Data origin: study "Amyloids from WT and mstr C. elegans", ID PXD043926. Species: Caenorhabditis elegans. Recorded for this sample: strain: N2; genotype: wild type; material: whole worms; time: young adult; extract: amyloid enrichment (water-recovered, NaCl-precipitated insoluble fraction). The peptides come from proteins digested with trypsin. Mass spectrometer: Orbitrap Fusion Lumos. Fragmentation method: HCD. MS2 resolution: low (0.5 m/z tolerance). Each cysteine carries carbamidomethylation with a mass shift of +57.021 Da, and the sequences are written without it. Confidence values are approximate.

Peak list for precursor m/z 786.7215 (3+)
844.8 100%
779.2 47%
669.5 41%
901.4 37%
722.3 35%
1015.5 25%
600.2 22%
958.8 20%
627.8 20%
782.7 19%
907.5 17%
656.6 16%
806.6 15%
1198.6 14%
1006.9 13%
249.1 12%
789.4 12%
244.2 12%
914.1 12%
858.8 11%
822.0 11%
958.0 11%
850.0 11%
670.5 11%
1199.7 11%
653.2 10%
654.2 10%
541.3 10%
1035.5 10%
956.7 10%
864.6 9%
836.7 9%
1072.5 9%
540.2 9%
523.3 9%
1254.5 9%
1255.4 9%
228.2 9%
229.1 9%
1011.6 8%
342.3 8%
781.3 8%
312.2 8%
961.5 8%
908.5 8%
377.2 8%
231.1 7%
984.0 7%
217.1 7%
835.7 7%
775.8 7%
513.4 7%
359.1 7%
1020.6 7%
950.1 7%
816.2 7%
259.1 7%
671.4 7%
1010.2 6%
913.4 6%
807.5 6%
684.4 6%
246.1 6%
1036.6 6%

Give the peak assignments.
669.5 y5 | 806.6 y6 +H | 907.5 y7 +T | 1035.5 y8 +Q | 1198.6 y9 +Y | 600.2 y9 2+ | 656.6 y10 2+ +L | 722.3 y11 2+ +M | 779.2 y12 2+ +N | 844.8 y13 2+ +M | 901.4 y14 2+ +L | 958.0 y15 2+ +N | 1015.5 y16 2+ +N | 217.1 b2 +ES | 789.4 y6-NH3 | 312.2 b3-H2O | 540.2 b5-H2O | 541.3 b5-NH3 | 670.5 y5 M+1 | 807.5 y6 M+1 | 908.5 y7 M+1 | 1036.6 y8 M+1 | 1199.7 y9 M+1

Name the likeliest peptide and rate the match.
ESLNNLMNMLYQTHPHFIR
Certainty: 99%
Alternatives: none

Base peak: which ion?
Peak at m/z 844.8, assigned y13 2+: the last 13 residues (MNMLYQTHPHFIR), charge 2+.

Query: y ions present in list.
y5, y6, y7, y8, y9, y10, y11, y12, y13, y14, y15 and y16.